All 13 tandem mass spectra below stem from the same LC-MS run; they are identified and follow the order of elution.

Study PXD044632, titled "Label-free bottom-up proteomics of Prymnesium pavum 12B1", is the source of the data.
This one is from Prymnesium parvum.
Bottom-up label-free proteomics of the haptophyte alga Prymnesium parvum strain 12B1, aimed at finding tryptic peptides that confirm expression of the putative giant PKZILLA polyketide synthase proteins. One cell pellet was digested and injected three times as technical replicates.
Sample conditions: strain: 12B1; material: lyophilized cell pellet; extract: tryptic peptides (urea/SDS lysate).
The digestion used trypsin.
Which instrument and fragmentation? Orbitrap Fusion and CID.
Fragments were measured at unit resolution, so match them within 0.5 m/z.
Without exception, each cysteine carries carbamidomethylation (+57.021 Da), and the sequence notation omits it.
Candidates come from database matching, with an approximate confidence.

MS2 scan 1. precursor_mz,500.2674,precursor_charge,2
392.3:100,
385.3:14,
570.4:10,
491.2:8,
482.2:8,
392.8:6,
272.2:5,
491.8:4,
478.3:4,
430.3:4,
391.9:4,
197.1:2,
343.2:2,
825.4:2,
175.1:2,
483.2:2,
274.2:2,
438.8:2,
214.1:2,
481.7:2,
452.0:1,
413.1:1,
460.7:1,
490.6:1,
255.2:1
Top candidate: SASPSRAAPR
How sure: 85%
Lower-ranked matches: TDGRPLNAR, 5%
Another sequence also explains some of the peaks.
Backbone bonds with an ion: 3 of 9; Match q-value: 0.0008; From protein: Uncharacterized protein (AB1Y20_002877, A0AB34JD14); Observed mass: 998.520 Da; Stretches of unproven order: S1-S5, R6-A8
Annotated peaks (top candidate): 175.1 -> y1 | 272.2 -> y2 | 430.3 -> b5 | 491.2 -> precursor-H2O++ | 570.4 -> y5 | 825.4 -> b9

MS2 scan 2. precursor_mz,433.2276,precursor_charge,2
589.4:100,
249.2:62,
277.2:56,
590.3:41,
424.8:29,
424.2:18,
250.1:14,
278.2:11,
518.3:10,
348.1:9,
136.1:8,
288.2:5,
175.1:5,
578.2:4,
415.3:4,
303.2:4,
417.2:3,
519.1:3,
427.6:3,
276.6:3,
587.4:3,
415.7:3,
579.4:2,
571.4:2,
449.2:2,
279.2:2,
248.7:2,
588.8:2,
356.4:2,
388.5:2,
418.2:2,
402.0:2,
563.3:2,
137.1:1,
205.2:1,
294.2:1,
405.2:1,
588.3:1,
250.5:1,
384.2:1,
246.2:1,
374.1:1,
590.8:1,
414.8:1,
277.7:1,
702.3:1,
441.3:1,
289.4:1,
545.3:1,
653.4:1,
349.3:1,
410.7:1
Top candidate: YIATNGAR
How sure: 99%
Backbone bonds with an ion: 5 of 7; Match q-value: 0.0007; From protein: Fimbrin (AB1Y20_003342, A0AB34JAL3); Observed mass: 864.441 Da; Stretches of unproven order: Y1-I2, G6-A7
Annotated peaks: 175.1 -> y1 | 249.2 -> a2 | 277.2 -> b2 | 303.2 -> y3 | 348.1 -> b3 | 417.2 -> y4 | 424.2 -> precursor-H2O++ | 449.2 -> b4 | 518.3 -> y5 | 571.4 -> y6-H2O | 589.4 -> y6 | 590.3 -> y6 M+1

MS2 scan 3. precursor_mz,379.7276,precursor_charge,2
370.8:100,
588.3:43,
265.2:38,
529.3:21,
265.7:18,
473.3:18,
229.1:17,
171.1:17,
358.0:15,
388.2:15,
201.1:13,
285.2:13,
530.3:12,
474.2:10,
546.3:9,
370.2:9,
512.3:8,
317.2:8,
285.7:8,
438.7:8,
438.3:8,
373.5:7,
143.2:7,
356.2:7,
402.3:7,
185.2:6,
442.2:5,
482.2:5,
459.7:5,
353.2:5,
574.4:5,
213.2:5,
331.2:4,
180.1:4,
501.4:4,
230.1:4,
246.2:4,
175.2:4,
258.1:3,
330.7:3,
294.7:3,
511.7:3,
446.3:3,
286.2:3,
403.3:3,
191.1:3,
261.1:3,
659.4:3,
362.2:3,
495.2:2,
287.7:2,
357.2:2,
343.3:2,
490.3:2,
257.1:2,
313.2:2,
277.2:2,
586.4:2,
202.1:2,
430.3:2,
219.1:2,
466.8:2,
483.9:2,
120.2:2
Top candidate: VASLAAAR
How sure: 99%
Backbone bonds with an ion: 7 of 7; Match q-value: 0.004; From protein: Fe-S cluster assembly protein SufD (AB1Y20_007775, A0AB34IRW6); Observed mass: 757.441 Da; Stretches of unproven order: none
Annotated peaks: 143.2 -> a2 | 171.1 -> b2 | 175.2 -> y1 | 229.1 -> y2-NH3 | 246.2 -> y2 | 258.1 -> b3 | 317.2 -> y3 | 343.3 -> a4 | 353.2 -> b4-H2O | 370.8 -> precursor-H2O++ | 388.2 -> y4 | 442.2 -> b5 | 495.2 -> b6-H2O | 501.4 -> y5 | 588.3 -> y6 | 659.4 -> y7

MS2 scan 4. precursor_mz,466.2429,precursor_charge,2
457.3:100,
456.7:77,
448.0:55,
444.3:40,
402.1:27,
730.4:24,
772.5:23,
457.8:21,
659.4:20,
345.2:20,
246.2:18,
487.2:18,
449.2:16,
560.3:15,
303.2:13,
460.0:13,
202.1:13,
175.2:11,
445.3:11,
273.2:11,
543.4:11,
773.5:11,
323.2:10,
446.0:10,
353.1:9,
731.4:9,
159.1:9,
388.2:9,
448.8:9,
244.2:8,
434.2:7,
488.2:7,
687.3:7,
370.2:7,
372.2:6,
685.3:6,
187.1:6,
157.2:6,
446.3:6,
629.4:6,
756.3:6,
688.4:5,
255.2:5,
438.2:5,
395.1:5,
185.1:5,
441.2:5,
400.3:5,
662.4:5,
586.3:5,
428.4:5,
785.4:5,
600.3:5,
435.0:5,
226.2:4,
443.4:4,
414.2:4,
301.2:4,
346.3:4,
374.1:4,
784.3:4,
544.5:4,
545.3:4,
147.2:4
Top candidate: NSAVDLGQK
How sure: 99%
Backbone bonds with an ion: 6 of 8; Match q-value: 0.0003; From protein: CASTOR/POLLUX/SYM8 ion channel conserved domain-containing protein (AB1Y20_005779, A0AB34J2Q7); Observed mass: 930.471 Da; Stretches of unproven order: N1-S2, G7-Q8
Annotated peaks: 147.2 -> y1 | 185.1 -> b2-NH3 | 202.1 -> b2 | 255.2 -> b3-H2O | 273.2 -> b3 | 372.2 -> b4 | 445.3 -> y4 | 457.3 -> precursor-H2O++ | 487.2 -> b5 | 488.2 -> b5 M+1 | 560.3 -> y5 | 600.3 -> b6 | 659.4 -> y6 | 730.4 -> y7 | 731.4 -> y7 M+1 | 785.4 -> b8

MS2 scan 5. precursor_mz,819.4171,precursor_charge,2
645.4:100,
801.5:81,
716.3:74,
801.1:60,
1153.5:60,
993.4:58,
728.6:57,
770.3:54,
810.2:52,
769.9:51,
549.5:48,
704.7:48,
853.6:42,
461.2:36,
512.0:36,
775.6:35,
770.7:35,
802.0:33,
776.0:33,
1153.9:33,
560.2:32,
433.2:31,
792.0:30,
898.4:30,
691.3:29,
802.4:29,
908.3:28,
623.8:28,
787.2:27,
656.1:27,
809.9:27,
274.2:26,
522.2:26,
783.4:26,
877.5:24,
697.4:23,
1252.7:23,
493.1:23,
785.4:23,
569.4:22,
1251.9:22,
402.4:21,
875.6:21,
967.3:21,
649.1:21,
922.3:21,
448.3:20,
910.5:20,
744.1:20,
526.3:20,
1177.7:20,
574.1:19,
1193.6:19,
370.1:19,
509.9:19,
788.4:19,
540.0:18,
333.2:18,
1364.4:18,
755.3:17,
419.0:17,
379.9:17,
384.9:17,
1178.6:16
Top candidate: VSAQVNEGHAAIGATGR
How sure: 99%
Backbone bonds with an ion: 10 of 16; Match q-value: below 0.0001; From protein: EF-hand domain-containing protein (AB1Y20_003369, A0AB34JBD5); Observed mass: 1636.820 Da; Stretches of unproven order: S2-Q4, N6-E7, G13-A14, T15-R17
Annotated peaks: 333.2 -> y3 | 461.2 -> y5 | 574.1 -> y6 | 645.4 -> y7 | 716.3 -> y8 | 728.6 -> b7 | 770.3 -> y16++ | 785.4 -> b8 | 810.2 -> precursor-H2O++ | 853.6 -> y9 | 910.5 -> y10 | 922.3 -> b9 | 993.4 -> b10 | 1153.5 -> y12 | 1177.7 -> b12 | 1178.6 -> b12 M+1 | 1252.7 -> y13

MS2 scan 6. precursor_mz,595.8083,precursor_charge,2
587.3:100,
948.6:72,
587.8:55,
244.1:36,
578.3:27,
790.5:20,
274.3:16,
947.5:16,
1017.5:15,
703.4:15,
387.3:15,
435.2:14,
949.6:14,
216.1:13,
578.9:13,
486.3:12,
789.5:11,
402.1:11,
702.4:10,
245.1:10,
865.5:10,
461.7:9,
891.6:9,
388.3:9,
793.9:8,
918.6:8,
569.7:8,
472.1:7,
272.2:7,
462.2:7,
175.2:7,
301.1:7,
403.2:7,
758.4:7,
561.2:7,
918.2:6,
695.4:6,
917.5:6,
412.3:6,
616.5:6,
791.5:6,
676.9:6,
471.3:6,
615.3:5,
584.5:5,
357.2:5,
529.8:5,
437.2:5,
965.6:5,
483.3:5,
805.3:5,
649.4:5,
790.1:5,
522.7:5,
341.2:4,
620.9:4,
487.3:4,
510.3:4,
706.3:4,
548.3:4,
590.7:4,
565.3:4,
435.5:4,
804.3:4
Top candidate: GWGTSSEVLVR
How sure: 99%
Backbone bonds with an ion: 9 of 10; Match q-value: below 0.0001; From protein: Annexin (AB1Y20_001796, A0AB34KEK0); Observed mass: 1189.602 Da; Stretches of unproven order: G1-W2
Annotated peaks: 175.2 -> y1 | 216.1 -> a2 | 244.1 -> b2 | 274.3 -> y2 | 301.1 -> b3 | 387.3 -> y3 | 402.1 -> b4 | 471.3 -> b5-H2O | 486.3 -> y4 | 487.3 -> y4 M+1 | 615.3 -> y5 | 702.4 -> y6 | 789.5 -> y7 | 804.3 -> b8 | 917.5 -> b9 | 947.5 -> y9

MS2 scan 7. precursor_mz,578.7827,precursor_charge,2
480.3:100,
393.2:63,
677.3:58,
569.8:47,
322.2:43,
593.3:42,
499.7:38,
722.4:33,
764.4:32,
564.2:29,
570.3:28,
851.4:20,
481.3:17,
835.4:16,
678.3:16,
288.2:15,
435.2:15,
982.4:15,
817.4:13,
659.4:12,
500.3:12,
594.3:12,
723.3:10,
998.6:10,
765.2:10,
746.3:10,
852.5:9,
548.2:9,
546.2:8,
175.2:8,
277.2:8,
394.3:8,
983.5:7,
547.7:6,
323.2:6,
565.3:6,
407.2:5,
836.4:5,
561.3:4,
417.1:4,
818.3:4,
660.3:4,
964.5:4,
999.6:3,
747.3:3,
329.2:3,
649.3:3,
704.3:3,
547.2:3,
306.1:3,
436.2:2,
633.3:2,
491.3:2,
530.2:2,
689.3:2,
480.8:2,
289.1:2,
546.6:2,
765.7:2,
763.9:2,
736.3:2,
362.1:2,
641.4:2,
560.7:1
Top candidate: GTFEEISAFR
How sure: 99%
Backbone bonds with an ion: 8 of 9; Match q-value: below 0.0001; From protein: Uncharacterized protein (AB1Y20_005137, A0AB34J6E0); Observed mass: 1155.551 Da; Stretches of unproven order: G1-T2
Annotated peaks: 175.2 -> y1 | 288.2 -> b3-H2O | 306.1 -> b3 | 322.2 -> y2 | 393.2 -> y3 | 394.3 -> y3 M+1 | 407.2 -> a4 | 417.1 -> b4-H2O | 435.2 -> b4 | 436.2 -> b4 M+1 | 480.3 -> y4 | 499.7 -> y8++ | 546.2 -> b5-H2O | 564.2 -> b5 | 565.3 -> b5 M+1 | 569.8 -> precursor-H2O++ | 593.3 -> y5 | 594.3 -> y5 M+1 | 649.3 -> a6 | 659.4 -> b6-H2O | 660.3 -> b6-H2O M+1 | 677.3 -> b6 | 678.3 -> b6 M+1 | 722.4 -> y6 | 723.3 -> y6 M+1 | 746.3 -> b7-H2O | 747.3 -> b7-H2O M+1 | 764.4 -> b7 | 765.2 -> b7 M+1 | 817.4 -> b8-H2O | 818.3 -> b8-H2O M+1 | 835.4 -> b8 | 836.4 -> b8 M+1 | 851.4 -> y7 | 852.5 -> y7 M+1 | 964.5 -> b9-H2O | 982.4 -> b9 | 983.5 -> b9 M+1 | 998.6 -> y8 | 999.6 -> y8 M+1

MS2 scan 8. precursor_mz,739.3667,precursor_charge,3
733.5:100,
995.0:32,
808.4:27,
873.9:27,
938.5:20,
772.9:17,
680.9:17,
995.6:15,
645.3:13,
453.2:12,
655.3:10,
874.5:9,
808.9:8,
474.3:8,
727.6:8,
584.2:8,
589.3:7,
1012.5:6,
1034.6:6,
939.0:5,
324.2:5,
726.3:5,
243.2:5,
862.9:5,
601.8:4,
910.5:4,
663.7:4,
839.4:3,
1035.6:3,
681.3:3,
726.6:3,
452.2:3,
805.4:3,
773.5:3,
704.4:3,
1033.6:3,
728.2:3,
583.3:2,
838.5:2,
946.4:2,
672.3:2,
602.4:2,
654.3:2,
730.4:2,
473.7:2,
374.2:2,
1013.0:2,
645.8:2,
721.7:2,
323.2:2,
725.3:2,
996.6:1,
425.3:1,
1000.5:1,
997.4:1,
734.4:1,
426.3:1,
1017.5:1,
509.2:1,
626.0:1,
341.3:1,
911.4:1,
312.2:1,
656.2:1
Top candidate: QVLEMAALASNAANKDDAIDR
How sure: 99%
Backbone bonds with an ion: 12 of 20; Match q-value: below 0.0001; From protein: Plasma membrane ATPase (AB1Y20_014485, A0AB34IDV0); Observed mass: 2215.078 Da; Stretches of unproven order: Q1-V2, A7-L8, N11-A13, N14-K15, A18-R21
Annotated peaks: 324.2 -> b3-NH3 | 452.2 -> b4-H2O | 453.2 -> b4-NH3 | 474.3 -> y4 | 584.2 -> b5-NH3 | 589.3 -> y5 | 601.8 -> y11++ | 645.3 -> y12++ | 655.3 -> b6-NH3 | 656.2 -> b6-NH3 M+1 | 672.3 -> b6 | 680.9 -> y13++ | 704.4 -> y6 | 726.3 -> b7-NH3 | 733.5 -> precursor-H2O+++ | 772.9 -> y15++ | 808.4 -> y16++ | 838.5 -> b8-H2O | 839.4 -> b8-NH3 | 862.9 -> b17-H2O++ | 873.9 -> y17++ | 910.5 -> b9-NH3 | 911.4 -> b9-NH3 M+1 | 938.5 -> y18++ | 946.4 -> y8 | 995.0 -> y19++ | 1012.5 -> b20-H2O++

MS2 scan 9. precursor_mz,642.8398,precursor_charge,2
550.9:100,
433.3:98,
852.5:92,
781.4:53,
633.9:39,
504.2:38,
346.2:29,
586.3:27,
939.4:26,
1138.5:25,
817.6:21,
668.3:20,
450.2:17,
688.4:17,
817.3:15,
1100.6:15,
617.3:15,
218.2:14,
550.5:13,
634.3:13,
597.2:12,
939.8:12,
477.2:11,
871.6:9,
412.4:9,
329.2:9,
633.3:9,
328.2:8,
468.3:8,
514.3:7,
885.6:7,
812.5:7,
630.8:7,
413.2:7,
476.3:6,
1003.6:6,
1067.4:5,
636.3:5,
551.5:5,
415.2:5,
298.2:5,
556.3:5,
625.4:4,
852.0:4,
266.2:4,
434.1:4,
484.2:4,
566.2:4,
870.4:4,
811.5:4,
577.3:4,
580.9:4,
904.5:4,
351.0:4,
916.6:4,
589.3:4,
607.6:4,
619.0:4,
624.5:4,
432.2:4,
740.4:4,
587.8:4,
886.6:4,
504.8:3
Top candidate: [+42.0106]-AAPSVEALASQAK
How sure: 99%
Backbone bonds with an ion: 12 of 12; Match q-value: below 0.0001; From protein: Annexin (AB1Y20_019486, A0AB34JUP8); Observed mass: 1283.665 Da; Stretches of unproven order: none
Annotated peaks: 218.2 -> y2 | 328.2 -> y3-H2O | 329.2 -> y3-NH3 | 346.2 -> y3 | 415.2 -> y4-H2O | 433.3 -> y4 | 434.1 -> y4 M+1 | 450.2 -> b5-H2O | 468.3 -> b5 | 504.2 -> y5 | 550.9 -> y11++ | 586.3 -> y12++ | 597.2 -> b6 | 617.3 -> y6 | 633.9 -> precursor-H2O++ | 668.3 -> b7 | 688.4 -> y7 | 781.4 -> b8 | 817.6 -> y8 | 852.5 -> b9 | 916.6 -> y9 | 939.4 -> b10 | 1003.6 -> y10 | 1067.4 -> b11 | 1100.6 -> y11 | 1138.5 -> b12

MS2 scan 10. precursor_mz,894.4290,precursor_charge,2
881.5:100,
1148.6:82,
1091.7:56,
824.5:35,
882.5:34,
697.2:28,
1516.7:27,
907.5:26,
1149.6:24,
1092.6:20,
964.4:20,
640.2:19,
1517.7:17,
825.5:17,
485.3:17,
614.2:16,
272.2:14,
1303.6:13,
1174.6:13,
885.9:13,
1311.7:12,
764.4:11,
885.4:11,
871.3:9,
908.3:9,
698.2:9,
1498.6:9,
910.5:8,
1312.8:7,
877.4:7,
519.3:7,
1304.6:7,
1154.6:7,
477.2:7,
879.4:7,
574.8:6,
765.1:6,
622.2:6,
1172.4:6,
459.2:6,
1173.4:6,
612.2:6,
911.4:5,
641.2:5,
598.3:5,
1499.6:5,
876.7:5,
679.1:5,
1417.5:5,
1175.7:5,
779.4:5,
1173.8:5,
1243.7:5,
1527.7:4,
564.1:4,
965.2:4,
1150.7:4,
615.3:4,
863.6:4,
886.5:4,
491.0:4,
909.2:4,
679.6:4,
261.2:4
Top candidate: METDYGPIGPIEGGVPR
How sure: 99%
Backbone bonds with an ion: 10 of 16; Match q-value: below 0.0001; From protein: inorganic diphosphatase (AB1Y20_020116, A0AB34JWA3); Observed mass: 1786.843 Da; Stretches of unproven order: M1-E2, T3-D4, P7-I8, P10-I11, P16-R17
Annotated peaks: 261.2 -> b2 | 272.2 -> y2 | 459.2 -> b4-H2O | 477.2 -> b4 | 485.3 -> y5 | 574.8 -> y12++ | 612.2 -> a5 | 614.2 -> y6 | 615.3 -> y6 M+1 | 622.2 -> b5-H2O | 640.2 -> b5 | 641.2 -> b5 M+1 | 679.1 -> b6-H2O | 697.2 -> b6 | 698.2 -> b6 M+1 | 764.4 -> y15++ | 824.5 -> y8 | 825.5 -> y8 M+1 | 863.6 -> y9-H2O | 879.4 -> a8 | 881.5 -> y9 | 882.5 -> y9 M+1 | 885.4 -> precursor-H2O++ | 907.5 -> b8 | 908.3 -> b8 M+1 | 964.4 -> b9 | 965.2 -> b9 M+1 | 1091.7 -> y11 | 1092.6 -> y11 M+1 | 1148.6 -> y12 | 1149.6 -> y12 M+1 | 1174.6 -> b11 | 1175.7 -> b11 M+1 | 1303.6 -> b12 | 1304.6 -> b12 M+1 | 1311.7 -> y13 | 1312.8 -> y13 M+1 | 1417.5 -> b14 | 1498.6 -> b15-H2O | 1499.6 -> b15-H2O M+1 | 1516.7 -> b15 | 1517.7 -> b15 M+1 | 1527.7 -> y15

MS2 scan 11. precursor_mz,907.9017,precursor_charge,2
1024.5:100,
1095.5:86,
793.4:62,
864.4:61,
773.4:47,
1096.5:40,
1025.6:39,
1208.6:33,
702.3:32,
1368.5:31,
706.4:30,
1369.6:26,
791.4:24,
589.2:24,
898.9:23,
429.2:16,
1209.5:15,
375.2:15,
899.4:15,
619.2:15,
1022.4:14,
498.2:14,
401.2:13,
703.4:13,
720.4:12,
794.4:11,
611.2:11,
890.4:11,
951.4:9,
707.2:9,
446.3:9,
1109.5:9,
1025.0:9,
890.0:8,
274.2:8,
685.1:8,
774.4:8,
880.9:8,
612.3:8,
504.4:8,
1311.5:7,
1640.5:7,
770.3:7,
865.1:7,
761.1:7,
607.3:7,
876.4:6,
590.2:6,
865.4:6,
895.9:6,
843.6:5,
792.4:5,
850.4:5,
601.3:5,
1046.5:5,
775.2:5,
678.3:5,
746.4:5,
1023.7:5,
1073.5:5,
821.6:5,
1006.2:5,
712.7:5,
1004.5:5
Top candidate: EFGLCLACASSDETVR
How sure: 99%
Backbone bonds with an ion: 12 of 15; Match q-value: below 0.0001; From protein: Protein SEC13 homolog (AB1Y20_009814, A0AB34K352); Observed mass: 1813.789 Da; Stretches of unproven order: F2-L4, V15-R16
Annotated peaks: 274.2 -> y2 | 375.2 -> y3 | 429.2 -> b4-H2O | 504.4 -> y4 | 589.2 -> b5-H2O | 601.3 -> y5-H2O | 607.3 -> b5 | 619.2 -> y5 | 685.1 -> y12++ | 702.3 -> b6-H2O | 703.4 -> b6-H2O M+1 | 706.4 -> y6 | 707.2 -> y6 M+1 | 720.4 -> b6 | 773.4 -> b7-H2O | 791.4 -> b7 | 792.4 -> b7 M+1 | 793.4 -> y7 | 794.4 -> y7 M+1 | 843.6 -> y15++ | 864.4 -> y8 | 898.9 -> precursor-H2O++ | 951.4 -> b8 | 1004.5 -> b9-H2O | 1022.4 -> b9 | 1024.5 -> y9 | 1095.5 -> y10 | 1096.5 -> y10 M+1 | 1109.5 -> b10 | 1208.6 -> y11 | 1209.5 -> y11 M+1 | 1311.5 -> b12 | 1368.5 -> y12 | 1369.6 -> y12 M+1

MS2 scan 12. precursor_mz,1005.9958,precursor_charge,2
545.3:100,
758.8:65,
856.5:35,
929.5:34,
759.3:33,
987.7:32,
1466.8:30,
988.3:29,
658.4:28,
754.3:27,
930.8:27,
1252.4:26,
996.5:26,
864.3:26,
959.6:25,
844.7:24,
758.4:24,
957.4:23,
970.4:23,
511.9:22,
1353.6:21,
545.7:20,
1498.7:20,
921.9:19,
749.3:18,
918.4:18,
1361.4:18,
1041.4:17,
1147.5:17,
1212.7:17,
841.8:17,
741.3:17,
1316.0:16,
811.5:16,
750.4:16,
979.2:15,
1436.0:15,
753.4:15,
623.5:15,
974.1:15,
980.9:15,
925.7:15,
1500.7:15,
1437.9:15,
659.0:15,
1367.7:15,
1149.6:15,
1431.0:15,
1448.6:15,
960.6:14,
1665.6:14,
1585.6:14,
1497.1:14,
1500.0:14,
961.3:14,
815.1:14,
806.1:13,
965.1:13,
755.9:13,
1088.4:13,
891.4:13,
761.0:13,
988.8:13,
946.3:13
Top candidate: VQVVMSDGSTYWIPTATR
How sure: 90%
Backbone bonds with an ion: 6 of 17; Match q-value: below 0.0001; From protein: 50S ribosomal protein L31, chloroplastic (AB1Y20_015003, A0AB34K036); Observed mass: 2009.977 Da; Stretches of unproven order: V1-V4, M5-S6, G8-Y11, P14-R18
Annotated peaks: 545.3 -> y5 | 658.4 -> y6 | 741.3 -> b7-H2O | 759.3 -> b7 | 844.7 -> y7 | 1149.6 -> b11-H2O | 1353.6 -> b12 | 1367.7 -> y12 | 1448.6 -> b13-H2O | 1466.8 -> b13 | 1585.6 -> y14

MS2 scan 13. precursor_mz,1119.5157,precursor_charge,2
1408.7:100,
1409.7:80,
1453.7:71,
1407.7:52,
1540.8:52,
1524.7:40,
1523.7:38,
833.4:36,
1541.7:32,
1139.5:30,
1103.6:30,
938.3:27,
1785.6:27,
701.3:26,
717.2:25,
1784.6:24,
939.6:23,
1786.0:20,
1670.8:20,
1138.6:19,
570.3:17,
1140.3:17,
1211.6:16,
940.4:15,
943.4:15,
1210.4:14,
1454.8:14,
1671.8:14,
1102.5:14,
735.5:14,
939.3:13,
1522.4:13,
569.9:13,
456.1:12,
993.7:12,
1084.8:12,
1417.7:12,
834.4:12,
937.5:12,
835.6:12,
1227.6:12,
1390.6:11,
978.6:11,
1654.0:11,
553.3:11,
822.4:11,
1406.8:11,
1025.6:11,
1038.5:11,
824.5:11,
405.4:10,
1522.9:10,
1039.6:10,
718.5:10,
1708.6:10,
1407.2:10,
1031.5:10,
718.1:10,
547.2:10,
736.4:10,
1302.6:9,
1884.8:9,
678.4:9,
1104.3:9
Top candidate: DGLAVNFDPTATVDSGCITER
How sure: 90%
Backbone bonds with an ion: 8 of 20; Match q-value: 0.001; From protein: Uncharacterized protein (AB1Y20_020110, A0AB34JU89); Observed mass: 2237.017 Da; Stretches of unproven order: D1-V5, F7-D8, P9-V13, C17-I18, T19-R21
Annotated peaks: 405.4 -> y3 | 456.1 -> b5 | 553.3 -> b6-NH3 | 570.3 -> b6 | 678.4 -> y5 | 717.2 -> b7 or y6-H2O | 735.5 -> y6 | 822.4 -> y7 | 937.5 -> y8 | 1406.8 -> y13